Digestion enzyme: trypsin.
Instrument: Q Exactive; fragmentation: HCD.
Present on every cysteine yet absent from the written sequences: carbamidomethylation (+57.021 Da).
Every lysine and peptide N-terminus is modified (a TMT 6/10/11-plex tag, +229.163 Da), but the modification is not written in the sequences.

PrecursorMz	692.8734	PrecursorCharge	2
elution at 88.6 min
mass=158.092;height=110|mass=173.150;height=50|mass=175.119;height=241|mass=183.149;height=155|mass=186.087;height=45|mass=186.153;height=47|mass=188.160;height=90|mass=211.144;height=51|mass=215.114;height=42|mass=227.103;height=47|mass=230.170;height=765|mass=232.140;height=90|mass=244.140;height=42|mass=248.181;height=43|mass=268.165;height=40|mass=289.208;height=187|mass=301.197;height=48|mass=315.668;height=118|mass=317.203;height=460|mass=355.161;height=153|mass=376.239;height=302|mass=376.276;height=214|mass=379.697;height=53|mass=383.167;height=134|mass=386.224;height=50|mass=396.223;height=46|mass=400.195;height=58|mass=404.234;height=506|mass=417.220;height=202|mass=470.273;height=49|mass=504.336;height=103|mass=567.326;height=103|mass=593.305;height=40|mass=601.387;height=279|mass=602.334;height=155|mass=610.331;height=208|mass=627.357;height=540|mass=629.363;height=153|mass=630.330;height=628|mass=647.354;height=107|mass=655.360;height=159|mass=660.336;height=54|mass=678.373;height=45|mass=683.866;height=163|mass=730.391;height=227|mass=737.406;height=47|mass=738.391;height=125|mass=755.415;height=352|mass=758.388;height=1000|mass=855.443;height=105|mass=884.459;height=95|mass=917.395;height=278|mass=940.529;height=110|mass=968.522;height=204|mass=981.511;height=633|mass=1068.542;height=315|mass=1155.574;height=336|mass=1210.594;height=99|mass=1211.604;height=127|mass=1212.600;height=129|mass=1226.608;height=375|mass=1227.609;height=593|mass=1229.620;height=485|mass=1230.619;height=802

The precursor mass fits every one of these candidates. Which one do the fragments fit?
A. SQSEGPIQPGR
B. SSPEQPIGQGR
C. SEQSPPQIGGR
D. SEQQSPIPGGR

Select B (SSPEQPIGQGR).

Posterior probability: 0.99
Ions assigned: 175.119 y1, 232.140 y2, 417.220 y4, 627.357 y6, 755.415 y7, 884.459 y8, 981.511 y9, 1068.542 y10, 317.203 b1, 404.234 b2, 630.330 b4, 758.388 b5, 855.443 b6, 968.522 b7, 158.092 y1-NH3, 215.114 y2-NH3, 400.195 y4-NH3, 610.331 y6-NH3, 738.391 y7-NH3, 386.224 b2-H2O, 289.208 a1, 376.239 a2, 602.334 a4, 730.391 a5, 940.529 a7, 683.866 precursor-H2O++, 183.149 int PI-CO, 186.087 int GQ, 211.144 int PI, 227.103 int PE, 268.165 int PIG, 355.161 int PEQ, 396.223 int QPIG, 230.170 cleaved tag